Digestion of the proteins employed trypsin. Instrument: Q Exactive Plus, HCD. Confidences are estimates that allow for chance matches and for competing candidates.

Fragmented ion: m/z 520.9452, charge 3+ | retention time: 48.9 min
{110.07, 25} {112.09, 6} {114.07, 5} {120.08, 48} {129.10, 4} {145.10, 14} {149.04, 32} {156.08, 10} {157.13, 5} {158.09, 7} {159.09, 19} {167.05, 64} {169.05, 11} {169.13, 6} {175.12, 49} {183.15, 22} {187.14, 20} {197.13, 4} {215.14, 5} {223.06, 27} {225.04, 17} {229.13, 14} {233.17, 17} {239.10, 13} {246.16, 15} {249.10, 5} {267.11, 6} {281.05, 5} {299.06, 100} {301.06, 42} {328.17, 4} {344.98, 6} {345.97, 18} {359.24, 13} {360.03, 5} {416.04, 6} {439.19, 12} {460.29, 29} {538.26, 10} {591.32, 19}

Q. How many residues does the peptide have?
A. 14 residues.

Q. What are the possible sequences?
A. {"TAEHVFATLMTLAR": "near certain, 99%"}

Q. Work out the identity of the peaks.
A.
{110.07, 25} [imm. H] {112.09, 6} [imm. R-NH3] {114.07, 5} [?] {120.08, 48} [imm. F] {129.10, 4} [?] {145.10, 14} [a2] {149.04, 32} [?] {156.08, 10} [?] {157.13, 5} [?] {158.09, 7} [y1-NH3] {159.09, 19} [?] {167.05, 64} [?] {169.05, 11} [?] {169.13, 6} [?] {175.12, 49} [y1] {183.15, 22} [?] {187.14, 20} [?] {197.13, 4} [?] {215.14, 5} [?] {223.06, 27} [?] {225.04, 17} [?] {229.13, 14} [y2-NH3] {233.17, 17} [?] {239.10, 13} [?] {246.16, 15} [y2] {249.10, 5} [?] {267.11, 6} [?] {281.05, 5} [?] {299.06, 100} [?] {301.06, 42} [?] {328.17, 4} [?] {344.98, 6} [?] {345.97, 18} [?] {359.24, 13} [y3] {360.03, 5} [?] {416.04, 6} [?] {439.19, 12} [b4] {460.29, 29} [y4] {538.26, 10} [b5] {591.32, 19} [y5]

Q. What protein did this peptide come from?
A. Lipoprotein-releasing system ATP-binding protein LolD (lolD, A0A9W6GW98, Methylocystis echinoides), residues 180 to 193.

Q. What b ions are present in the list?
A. b4 and b5.